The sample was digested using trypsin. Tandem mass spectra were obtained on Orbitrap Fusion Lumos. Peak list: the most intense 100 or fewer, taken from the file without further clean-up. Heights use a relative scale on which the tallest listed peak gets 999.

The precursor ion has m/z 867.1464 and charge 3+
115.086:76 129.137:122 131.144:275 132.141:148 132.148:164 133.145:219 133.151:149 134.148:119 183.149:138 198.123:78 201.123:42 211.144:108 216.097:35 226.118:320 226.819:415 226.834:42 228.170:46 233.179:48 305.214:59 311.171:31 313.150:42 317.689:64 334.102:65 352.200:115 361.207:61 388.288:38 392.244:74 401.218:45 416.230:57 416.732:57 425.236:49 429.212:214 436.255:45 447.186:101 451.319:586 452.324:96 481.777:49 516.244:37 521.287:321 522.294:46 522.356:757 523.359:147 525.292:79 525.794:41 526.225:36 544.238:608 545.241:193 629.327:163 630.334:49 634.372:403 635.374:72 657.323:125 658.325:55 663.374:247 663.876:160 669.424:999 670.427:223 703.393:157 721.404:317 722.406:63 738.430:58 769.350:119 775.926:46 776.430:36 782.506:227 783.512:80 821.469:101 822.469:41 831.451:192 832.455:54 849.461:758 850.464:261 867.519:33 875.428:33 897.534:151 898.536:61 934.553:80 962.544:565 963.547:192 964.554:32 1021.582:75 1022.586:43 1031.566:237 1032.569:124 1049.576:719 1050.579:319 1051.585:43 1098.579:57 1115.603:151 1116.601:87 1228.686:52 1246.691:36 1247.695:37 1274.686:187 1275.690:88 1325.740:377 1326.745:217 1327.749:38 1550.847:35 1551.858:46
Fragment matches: 451.32 y1 +K[TMTpro], 522.36 y2 +A, 669.42 y3 +F, 782.51 y4 +I, 897.53 y5 +D, 1115.60 y6 +W[Dioxidation], 1228.69 y7 +L, 1325.74 y8 +P, 663.37 y8 2+, 1550.85 y10 +PQ, 775.93 y10 2+, 392.24 b1 +[TMTpro]-S, 521.29 b2 +E, 634.37 b3 +L, 721.40 b4 +S, 849.46 b5 +Q, 962.54 b6 +L, 1049.58 b7 +S, 1274.69 b9 +PQ, 1098.58 y6-NH3, 703.39 b4-H2O, 831.45 b5-H2O, 1031.57 b7-H2O, 821.47 a5, 934.55 a6, 1021.58 a7, 1246.69 a9, 183.15 int. PL-CO, 198.12 int. PQ-CO, 201.12 int. LS, 211.14 int. PL, 216.10 int. SQ, 226.12 int. PQ, 313.15 int. SPQ, 334.10 int. W[Dioxidation]D, 429.21 int. PLW[Dioxidation], 436.26 int. PQPL, 447.19 int. LW[Dioxidation]D, 544.24 int. PLW[Dioxidation]D, 657.32 int. PLW[Dioxidation]DI, 769.35 int. PQPLW[Dioxidation]D, 305.21 whole tag, 129.14 reporter, 131.14 reporter, 132.14 reporter, 132.15 reporter, 133.15 reporter, 133.15 reporter, 134.15 reporter, 452.32 y1 isotope, 522.29 b2 isotope, 523.36 y2 isotope, 545.24 int. PLW[Dioxidation]D isotope, 635.37 b3 isotope, 658.33 int. PLW[Dioxidation]DI isotope, 663.88 y8 2+ isotope, 670.43 y3 isotope, 722.41 b4 isotope, 776.43 y10 2+ isotope, 783.51 y4 isotope, 822.47 a5 isotope, 832.46 b5-H2O isotope, 850.46 b5 isotope, 898.54 y5 isotope, 963.55 b6 isotope, 964.55 b6 2nd isotope, 1022.59 a7 isotope, 1032.57 b7-H2O isotope, 1050.58 b7 isotope, 1051.59 b7 2nd isotope, 1116.60 y6 isotope, 1247.70 a9 isotope, 1275.69 b9 isotope, 1326.75 y8 isotope, 1327.75 y8 2nd isotope, 1551.86 y10 isotope
Top hit: [TMTpro]-SELSQLSPQPLW[Dioxidation]DIFAK[TMTpro]
Reliability: probable
Modified residues: a TMTpro tag on the N-terminus, dioxidation on W12 and a TMTpro tag on K17
Formula: C107[13C]14H189N23[15N]4O35
Mass error: -0.6 ppm
Backbone bonds with an ion: 15 of 16
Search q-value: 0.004
Observed mass: 2598.417 Da
Order not fixed by the main ion series: P8-Q9